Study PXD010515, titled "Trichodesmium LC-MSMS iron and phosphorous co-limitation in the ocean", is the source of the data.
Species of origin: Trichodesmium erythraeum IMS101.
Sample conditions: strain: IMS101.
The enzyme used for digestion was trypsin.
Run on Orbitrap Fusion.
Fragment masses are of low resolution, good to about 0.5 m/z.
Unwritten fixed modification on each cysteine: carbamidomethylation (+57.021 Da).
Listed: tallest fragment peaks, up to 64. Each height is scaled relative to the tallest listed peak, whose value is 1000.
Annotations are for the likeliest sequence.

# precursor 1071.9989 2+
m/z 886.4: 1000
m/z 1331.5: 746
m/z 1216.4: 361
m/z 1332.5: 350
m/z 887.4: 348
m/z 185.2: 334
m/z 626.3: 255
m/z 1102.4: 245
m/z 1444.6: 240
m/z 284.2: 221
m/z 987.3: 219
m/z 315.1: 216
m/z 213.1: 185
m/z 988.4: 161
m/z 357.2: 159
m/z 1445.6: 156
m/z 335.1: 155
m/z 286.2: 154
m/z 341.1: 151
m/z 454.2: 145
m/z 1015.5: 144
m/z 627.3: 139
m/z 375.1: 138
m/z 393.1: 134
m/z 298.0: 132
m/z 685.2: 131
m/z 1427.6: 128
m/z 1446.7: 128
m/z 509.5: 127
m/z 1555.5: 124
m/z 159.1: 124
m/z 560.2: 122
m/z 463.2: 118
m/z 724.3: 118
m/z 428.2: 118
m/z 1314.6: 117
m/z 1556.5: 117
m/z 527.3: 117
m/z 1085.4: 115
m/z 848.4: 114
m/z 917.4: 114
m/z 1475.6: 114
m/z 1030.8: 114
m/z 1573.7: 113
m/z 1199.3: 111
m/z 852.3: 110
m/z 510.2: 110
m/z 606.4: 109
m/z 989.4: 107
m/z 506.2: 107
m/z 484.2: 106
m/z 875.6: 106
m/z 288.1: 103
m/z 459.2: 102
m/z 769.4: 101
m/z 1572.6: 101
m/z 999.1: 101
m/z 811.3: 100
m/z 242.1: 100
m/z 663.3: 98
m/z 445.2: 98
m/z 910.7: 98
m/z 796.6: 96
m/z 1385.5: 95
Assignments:
* 335.1 = y2
* 463.2 = y3
* 626.3 = y4
* 886.4 = y6
* 987.3 = y7
* 1102.4 = y8
* 1216.4 = y9
* 1331.5 = y10
* 1444.6 = y11
* 1572.6 = y12
* 213.1 = b2
* 284.2 = b3
* 445.2 = y3-H2O
* 1085.4 = y8-NH3
* 1427.6 = y11-NH3
* 185.2 = a2
* 357.2 = a4
* 159.1 = imm. W
* 627.3 = y4 iso1
* 887.4 = y6 iso1
* 988.4 = y7 iso1
* 1332.5 = y10 iso1
* 1445.6 = y11 iso1
* 1573.7 = y12 iso1
Interpretation: VLATWQLDNDTPYYQCR
Confidence: 0.99
Close rivals: -
PTMs: only the fixed ones
Molecular formula: C95H139N25O30S
Calculated monoisotopic mass: 2141.9840 Da
Error: -0.4 ppm
Share of listed intensity explained: 56%
Bonds covered: 12 of 16
Observed mass: 2141.983 Da
Residues the ladder does not order: V1-L2, T4-W5, P12-Y13, C16-R17